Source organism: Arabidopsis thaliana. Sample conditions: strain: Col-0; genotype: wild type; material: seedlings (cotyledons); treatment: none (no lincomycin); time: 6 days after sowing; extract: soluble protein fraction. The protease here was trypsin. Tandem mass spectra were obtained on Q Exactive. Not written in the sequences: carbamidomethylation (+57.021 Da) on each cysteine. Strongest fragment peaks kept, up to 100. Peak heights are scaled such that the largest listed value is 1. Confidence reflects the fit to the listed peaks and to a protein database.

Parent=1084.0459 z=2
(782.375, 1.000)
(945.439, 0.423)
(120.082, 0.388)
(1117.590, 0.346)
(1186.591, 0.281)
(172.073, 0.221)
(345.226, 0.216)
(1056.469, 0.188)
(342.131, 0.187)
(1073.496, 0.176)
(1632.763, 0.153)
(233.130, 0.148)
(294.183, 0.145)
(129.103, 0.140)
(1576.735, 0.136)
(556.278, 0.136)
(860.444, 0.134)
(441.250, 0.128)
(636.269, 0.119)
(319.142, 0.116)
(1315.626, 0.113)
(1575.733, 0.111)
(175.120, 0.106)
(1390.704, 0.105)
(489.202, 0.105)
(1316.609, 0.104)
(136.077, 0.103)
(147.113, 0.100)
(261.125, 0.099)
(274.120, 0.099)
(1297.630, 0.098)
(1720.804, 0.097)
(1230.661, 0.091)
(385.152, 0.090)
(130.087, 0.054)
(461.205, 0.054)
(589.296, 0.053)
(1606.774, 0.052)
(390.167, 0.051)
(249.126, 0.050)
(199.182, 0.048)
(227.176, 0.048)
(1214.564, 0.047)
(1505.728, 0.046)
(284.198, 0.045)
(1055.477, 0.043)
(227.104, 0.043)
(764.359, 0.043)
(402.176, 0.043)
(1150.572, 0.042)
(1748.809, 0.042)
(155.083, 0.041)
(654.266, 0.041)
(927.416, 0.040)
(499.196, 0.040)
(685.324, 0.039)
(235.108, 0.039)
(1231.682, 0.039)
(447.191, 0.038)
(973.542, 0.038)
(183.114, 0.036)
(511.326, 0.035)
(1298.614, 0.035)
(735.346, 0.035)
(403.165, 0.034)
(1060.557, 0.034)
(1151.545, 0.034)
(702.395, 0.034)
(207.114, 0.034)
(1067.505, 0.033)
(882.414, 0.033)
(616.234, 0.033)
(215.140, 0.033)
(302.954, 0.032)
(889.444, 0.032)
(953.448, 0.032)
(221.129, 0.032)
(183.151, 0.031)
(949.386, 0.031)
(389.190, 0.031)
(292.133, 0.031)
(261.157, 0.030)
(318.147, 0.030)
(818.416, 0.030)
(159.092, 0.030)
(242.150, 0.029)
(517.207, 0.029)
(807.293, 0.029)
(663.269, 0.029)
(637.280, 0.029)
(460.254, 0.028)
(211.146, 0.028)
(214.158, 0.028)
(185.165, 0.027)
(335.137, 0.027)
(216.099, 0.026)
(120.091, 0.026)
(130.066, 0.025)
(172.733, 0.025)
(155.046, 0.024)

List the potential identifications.
LLGYNTDCIGSISAIEDGLR (prob. 99%)

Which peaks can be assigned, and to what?
immonium Y 136.077, y1 175.120, a2 199.182, b2 227.176, b3 284.198, y3 345.226, y4 460.254, y5 589.296, y8 860.444, y9 973.542, y10 1060.557, y11 1117.590, y12 1230.661, y13 1390.704, y14 1505.728, y15 1606.774, y16 1720.804

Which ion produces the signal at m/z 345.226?
The ion y3 accounts for m/z 345.226: the last 3 residues (GLR), charge 1+.

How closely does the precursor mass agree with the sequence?
m/z calculated: 1084.0386. Resulting error: +6.7 ppm.

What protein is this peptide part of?
Bifunctional 3-dehydroquinate dehydratase/shikimate dehydrogenase, chloroplastic (EMB3004, Q9SQT8), residues 417 to 436 (shared; other genes: 2).